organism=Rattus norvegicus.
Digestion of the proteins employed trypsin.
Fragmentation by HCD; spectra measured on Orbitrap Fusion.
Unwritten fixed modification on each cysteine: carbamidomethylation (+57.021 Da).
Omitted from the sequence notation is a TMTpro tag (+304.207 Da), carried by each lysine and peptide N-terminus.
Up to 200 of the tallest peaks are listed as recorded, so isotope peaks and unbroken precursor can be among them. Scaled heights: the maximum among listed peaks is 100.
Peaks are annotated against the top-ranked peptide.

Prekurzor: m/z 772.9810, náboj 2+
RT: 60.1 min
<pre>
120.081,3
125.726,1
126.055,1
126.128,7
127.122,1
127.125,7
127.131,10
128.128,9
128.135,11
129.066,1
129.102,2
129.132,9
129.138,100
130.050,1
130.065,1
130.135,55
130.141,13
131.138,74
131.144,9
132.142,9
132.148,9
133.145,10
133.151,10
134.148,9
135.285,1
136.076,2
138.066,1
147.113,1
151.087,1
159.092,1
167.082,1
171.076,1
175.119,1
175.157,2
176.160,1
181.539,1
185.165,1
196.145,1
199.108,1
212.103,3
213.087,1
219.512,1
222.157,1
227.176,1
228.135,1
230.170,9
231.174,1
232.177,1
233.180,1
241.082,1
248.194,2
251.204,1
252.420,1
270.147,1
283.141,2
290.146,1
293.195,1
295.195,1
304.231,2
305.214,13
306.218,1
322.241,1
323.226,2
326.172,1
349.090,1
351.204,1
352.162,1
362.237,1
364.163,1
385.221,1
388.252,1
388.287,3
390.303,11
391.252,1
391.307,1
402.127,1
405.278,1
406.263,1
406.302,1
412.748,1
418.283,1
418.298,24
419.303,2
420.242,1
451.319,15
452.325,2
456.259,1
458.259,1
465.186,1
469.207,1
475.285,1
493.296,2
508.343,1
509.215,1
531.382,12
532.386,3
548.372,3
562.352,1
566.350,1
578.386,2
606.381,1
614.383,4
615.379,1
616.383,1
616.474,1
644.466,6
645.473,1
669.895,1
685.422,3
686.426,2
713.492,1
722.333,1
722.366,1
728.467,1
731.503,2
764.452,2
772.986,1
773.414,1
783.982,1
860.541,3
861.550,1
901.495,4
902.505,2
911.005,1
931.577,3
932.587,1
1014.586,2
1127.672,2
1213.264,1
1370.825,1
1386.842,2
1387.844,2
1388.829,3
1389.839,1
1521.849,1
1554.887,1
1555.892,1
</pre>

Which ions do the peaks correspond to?
126.128 (tag reporter) | 127.122 (tag reporter) | 127.125 (tag reporter) | 127.131 (tag reporter) | 128.128 (tag reporter) | 128.135 (tag reporter) | 129.132 (tag reporter) | 129.138 (tag reporter) | 130.135 (tag reporter) | 130.141 (tag reporter) | 131.138 (tag reporter) | 131.144 (tag reporter) | 132.142 (tag reporter) | 132.148 (tag reporter) | 133.145 (tag reporter) | 133.151 (tag reporter) | 134.148 (tag reporter) | 136.076 (imm Y) | 227.176 (LI internal) | 305.214 (whole tag) | 306.218 (whole tag+i) | 390.303 (a1) | 391.307 (a1+i) | 418.298 (b1) | 419.303 (b1+i) | 451.319 (y1) | 452.325 (y1+i) | 531.382 (b2) | 532.386 (b2+i) | 614.383 (y2) | 616.474 (a3) | 644.466 (b3) | 645.473 (b3+i) | 685.422 (y3) | 686.426 (y3+i) | 713.492 (b4-H2O) | 731.503 (b4) | 860.541 (b5) | 861.550 (b5+i) | 901.495 (y5) | 902.505 (y5+i) | 931.577 (b6) | 932.587 (b6+i) | 1014.586 (y6) | 1127.672 (y7)

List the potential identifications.
- ILISEAYK	99%

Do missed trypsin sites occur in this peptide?
No, none.

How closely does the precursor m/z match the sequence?
By calculation the m/z is 772.9808, which means an error of +0.2 ppm.